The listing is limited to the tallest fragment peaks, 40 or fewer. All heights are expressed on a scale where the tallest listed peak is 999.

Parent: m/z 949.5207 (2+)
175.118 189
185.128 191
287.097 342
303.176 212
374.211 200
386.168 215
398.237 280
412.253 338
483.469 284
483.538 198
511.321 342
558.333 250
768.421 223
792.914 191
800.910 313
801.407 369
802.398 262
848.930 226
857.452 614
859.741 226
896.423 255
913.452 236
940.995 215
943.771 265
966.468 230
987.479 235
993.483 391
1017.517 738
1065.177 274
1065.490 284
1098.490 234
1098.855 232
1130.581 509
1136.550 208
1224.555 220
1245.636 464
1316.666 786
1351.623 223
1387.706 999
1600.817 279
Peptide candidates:
#1 AIINVAADISKEDALAAGR [99%]
Theoretical neutral mass: 1897.0269 Da; Precursor error: -0.0 ppm; Bonds covered: 13 of 18; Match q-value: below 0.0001; Neutral mass: 1897.027 Da
Peak assignments:
mz,ion
175.118,y1
303.176,y3
374.211,y4
558.333,y6
802.398,y8
1017.517,y10
1245.636,y12
1316.666,y13
1387.706,y14
1600.817,y16
800.910,y16 2+
857.452,y17 2+
185.128,b2
412.253,b4
511.321,b5
768.421,b8
940.995,precursor-NH3 2+
398.237,internal INVA
801.407,y16 2+ isotope

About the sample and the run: Conditions of this sample: material: cell lysate; treatment: vehicle (DMSO); time: 4 h. Digest: trypsin. The instrument used was Orbitrap Fusion.